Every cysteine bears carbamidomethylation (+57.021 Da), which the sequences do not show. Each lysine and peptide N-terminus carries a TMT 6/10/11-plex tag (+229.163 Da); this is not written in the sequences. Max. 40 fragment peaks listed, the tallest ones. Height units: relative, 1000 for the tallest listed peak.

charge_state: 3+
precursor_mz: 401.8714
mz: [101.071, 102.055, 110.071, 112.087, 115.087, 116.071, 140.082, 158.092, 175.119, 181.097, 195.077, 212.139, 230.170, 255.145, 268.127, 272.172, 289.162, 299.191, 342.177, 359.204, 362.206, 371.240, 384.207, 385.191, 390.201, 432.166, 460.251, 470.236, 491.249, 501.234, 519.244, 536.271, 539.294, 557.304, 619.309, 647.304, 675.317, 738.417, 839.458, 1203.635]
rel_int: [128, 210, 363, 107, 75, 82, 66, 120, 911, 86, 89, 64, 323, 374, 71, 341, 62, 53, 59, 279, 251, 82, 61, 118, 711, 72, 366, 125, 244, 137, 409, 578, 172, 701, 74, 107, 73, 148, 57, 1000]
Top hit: CEQPTSPR
Assignment confidence: 0.99
Modified residues: only the fixed ones; Molecular formula: C46[13C]4H83N14[15N]O17S; Calculated monoisotopic mass: 1202.5917 Da; Mass error: +0.6 ppm; Matched intensity: 64%; Bond coverage: 7 of 7; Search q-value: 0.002; Species: Homo sapiens; Order not fixed by the main ion series: none
Identified fragments: 175.119 [y1] | 390.201 [b1] | 557.304 [y5] | 519.244 [b2] | 255.145 [y2-NH3] | 460.251 [y4] | 272.172 [y2] | 230.170 [whole tag] | 359.204 [y3] | 362.206 [a1] | 491.249 [a2] | 102.055 [imm. E] | 539.294 [y5-H2O] | 501.234 [b2-H2O] | 101.071 [imm. Q] | 158.092 [y1-NH3] | 647.304 [b3] | 112.087 [imm. R-NH3] | 619.309 [a3] | 342.177 [y3-NH3]

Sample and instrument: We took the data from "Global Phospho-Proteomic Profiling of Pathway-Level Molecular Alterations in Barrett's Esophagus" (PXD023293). The sample was taken from Homo sapiens. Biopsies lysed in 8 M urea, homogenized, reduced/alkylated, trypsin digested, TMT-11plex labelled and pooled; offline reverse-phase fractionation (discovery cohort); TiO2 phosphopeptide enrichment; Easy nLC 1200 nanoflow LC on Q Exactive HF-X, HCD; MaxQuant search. Sample details: material: esophageal biopsy; multiplexed: Barrett's esophagus, paired adjacent normal and non-Barrett's control biopsies. The digestion used trypsin. The data come from Q Exactive HF-X. Peaks come from MaxQuant's processed lists, in which most multiply charged fragments are given as 1+.